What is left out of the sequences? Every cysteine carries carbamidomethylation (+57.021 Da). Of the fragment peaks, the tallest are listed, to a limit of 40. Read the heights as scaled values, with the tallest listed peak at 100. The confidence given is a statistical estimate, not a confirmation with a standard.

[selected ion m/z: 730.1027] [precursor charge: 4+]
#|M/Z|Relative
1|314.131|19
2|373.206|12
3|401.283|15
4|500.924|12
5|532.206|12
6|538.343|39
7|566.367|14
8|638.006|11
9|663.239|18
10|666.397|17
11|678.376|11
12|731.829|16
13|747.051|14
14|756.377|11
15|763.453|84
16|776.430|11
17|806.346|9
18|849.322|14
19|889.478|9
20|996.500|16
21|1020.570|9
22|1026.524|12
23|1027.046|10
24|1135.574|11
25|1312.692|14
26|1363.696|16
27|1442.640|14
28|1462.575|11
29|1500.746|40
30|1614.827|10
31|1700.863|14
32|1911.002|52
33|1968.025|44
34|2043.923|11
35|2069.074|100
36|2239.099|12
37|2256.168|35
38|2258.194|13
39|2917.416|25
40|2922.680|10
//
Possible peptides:
1. PTDMSMWTGPLSLHEVDEQPQHLLR	99%
Mods: none; Error: -2.8 ppm; Explained intensity: 64%; Taxon: Mus musculus; Measured neutral mass: 2916.382 Da; Stretches of unproven order: P1-D3, M4-S5, P10-L11, S12-L13, E15-V16, E18-Q19, L23-R25
Interpreted peaks: 401.283: y3, 538.343: y4, 666.397: y5, 763.453: y6, 1020.570: y8, 1135.574: y9, 1363.696: y11, 1500.746: y12, 500.924: y12^3, 1700.863: y14, 1911.002: y16, 1968.025: y17, 2069.074: y18, 314.131: b3, 532.206: b5, 663.239: b6, 849.322: b7, 1026.524: y18-NH3^2

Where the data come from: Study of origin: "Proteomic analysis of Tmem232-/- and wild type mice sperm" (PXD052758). Source species: Mus musculus. Conditions of this sample: material: sperm from caudal epididymis; time: 8 weeks old; multiplexed genotypes: Tmem232 knockout and wild type. Protein digestion was performed with trypsin. These spectra were measured on timsTOF Pro. Multiply charged fragments may be listed at their singly charged m/z, since the data were charge-deconvoluted.